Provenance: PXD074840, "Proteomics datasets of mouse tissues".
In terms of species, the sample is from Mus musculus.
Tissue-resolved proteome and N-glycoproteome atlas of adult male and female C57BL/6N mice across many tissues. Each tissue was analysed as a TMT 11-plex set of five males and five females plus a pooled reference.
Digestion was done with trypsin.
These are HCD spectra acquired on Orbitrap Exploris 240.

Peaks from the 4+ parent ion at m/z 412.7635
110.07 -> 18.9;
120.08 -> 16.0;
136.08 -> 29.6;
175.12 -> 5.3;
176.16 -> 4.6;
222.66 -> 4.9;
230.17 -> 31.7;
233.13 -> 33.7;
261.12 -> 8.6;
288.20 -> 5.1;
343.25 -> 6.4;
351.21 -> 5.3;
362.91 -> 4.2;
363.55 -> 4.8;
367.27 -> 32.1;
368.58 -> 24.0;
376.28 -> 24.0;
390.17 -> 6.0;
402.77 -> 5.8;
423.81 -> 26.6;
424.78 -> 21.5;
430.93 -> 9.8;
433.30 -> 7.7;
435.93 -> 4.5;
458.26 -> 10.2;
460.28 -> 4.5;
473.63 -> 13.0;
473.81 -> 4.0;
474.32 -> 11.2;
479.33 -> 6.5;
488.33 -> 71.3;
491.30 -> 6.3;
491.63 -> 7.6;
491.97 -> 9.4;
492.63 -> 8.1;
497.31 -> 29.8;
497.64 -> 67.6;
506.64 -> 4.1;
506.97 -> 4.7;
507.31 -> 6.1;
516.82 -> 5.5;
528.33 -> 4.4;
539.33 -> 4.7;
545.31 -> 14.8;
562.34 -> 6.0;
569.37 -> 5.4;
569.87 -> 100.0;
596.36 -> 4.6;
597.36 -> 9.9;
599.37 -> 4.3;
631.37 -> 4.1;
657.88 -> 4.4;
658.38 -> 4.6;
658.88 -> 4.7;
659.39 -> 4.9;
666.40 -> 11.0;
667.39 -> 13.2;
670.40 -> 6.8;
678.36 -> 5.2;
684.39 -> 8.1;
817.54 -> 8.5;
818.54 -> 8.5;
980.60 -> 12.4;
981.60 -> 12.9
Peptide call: (+229.16)-LSDRVDK(+229.16)K(+229.16)
Assignment confidence: secure
Theoretical neutral mass: 1647.0288 Da
Mass error: -2.4 ppm
Explained intensity: 22%
Species: Mus musculus
Precursor neutral mass: 1647.025 Da
Peaks accounted for: 367.27: y2(2+) | 230.17: cleaved tag | 368.58: y5(3+) | 376.28: y1 | 424.78: y3(2+) | 545.31: b3 | 474.32: y4(2+) | 458.26: b6(2+) | 684.39: b4-NH3 | 343.25: b1 | 351.21: b4(2+) | 435.93: y7(3+)